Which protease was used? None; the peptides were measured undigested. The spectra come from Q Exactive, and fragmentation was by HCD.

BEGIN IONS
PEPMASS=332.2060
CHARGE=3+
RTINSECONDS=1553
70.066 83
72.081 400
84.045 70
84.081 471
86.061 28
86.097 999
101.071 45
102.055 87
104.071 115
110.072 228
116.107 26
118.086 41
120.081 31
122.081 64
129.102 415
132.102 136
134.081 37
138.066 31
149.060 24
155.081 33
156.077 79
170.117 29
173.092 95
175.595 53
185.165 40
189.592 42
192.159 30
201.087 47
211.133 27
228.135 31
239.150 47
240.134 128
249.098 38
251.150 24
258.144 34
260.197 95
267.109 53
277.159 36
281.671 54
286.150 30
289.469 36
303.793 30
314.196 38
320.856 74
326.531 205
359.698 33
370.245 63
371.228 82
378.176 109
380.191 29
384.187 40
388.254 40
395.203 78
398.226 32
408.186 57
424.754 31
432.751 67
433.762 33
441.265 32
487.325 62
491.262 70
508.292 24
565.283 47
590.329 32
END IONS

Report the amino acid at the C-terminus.
Leucine or isoleucine, written L/I.

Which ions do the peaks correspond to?
132.102 -> y1; 260.197 -> y2; 388.254 -> y3; 487.325 -> y4; 433.762 -> y7²⁺; 258.144 -> b2; 395.203 -> b3; 508.292 -> b4; 370.245 -> y3-H2O; 371.228 -> y3-NH3; 424.754 -> y7-H2O²⁺; 240.134 -> b2-H2O; 378.176 -> b3-NH3; 189.592 -> b3-NH3²⁺; 491.262 -> b4-NH3; 590.329 -> b5-NH3; 359.698 -> b6-NH3²⁺; 326.531 -> p-NH3³⁺; 228.135 -> int VQ; 249.098 -> int EH-H2O; 251.150 -> int HL; 267.109 -> int EH; 380.191 -> int EHL; 72.081 -> immonium V; 84.045 -> immonium E-H2O; 84.081 -> immonium K-NH3; 86.097 -> immonium L/I; 101.071 -> immonium Q; 102.055 -> immonium E; 110.072 -> immonium H

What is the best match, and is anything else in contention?
KEHLVQKL - very high, 99%

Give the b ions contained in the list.
b2, b3 and b4.

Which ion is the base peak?
The m/z 86.097 peak is immonium L/I, meaning the immonium ion of leucine or isoleucine.

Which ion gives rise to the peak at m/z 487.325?
m/z 487.325 represents y4, namely the last 4 residues (VQKL), charge 1+.